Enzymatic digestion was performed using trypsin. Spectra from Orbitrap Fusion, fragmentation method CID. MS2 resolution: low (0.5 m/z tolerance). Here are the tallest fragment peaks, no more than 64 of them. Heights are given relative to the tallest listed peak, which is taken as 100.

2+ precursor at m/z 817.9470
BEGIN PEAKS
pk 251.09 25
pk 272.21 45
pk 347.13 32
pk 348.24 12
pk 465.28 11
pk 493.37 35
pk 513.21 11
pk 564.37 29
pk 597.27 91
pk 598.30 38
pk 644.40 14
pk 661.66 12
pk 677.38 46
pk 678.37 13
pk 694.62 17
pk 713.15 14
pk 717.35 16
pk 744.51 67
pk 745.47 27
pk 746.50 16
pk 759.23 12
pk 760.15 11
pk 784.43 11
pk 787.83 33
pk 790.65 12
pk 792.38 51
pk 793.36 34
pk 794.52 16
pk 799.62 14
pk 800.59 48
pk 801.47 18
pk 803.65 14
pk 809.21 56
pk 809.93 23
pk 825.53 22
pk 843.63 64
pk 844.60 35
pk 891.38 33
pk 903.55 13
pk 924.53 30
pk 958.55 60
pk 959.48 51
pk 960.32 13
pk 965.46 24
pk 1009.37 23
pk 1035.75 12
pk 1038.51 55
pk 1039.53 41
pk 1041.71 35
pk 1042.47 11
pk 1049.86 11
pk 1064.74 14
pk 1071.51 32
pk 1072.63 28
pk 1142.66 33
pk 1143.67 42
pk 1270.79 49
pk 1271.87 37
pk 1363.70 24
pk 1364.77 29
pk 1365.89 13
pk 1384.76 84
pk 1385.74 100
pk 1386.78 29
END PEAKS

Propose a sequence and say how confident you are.
HLNGAAIDVFPVEPR
How sure: very high

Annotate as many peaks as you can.
* 272.21 = y2
* 597.27 = y5
* 744.51 = y6
* 843.63 = y7
* 958.55 = y8
* 1071.51 = y9
* 1142.66 = y10
* 1270.79 = y12
* 1384.76 = y13
* 251.09 = b2
* 493.37 = b5
* 564.37 = b6
* 677.38 = b7
* 792.38 = b8
* 891.38 = b9
* 1038.51 = b10
* 1363.70 = b13
* 825.53 = y7-H2O
* 347.13 = b3-H2O
* 465.28 = a5
* 809.21 = precursor-H2O^2+
* 598.30 = y5 13C
* 678.37 = b7 13C
* 745.47 = y6 13C
* 793.36 = b8 13C
* 844.60 = y7 13C
* 1039.53 = b10 13C
* 1271.87 = y12 13C

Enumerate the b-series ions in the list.
b2, b5, b6, b7, b8, b9, b10 and b13.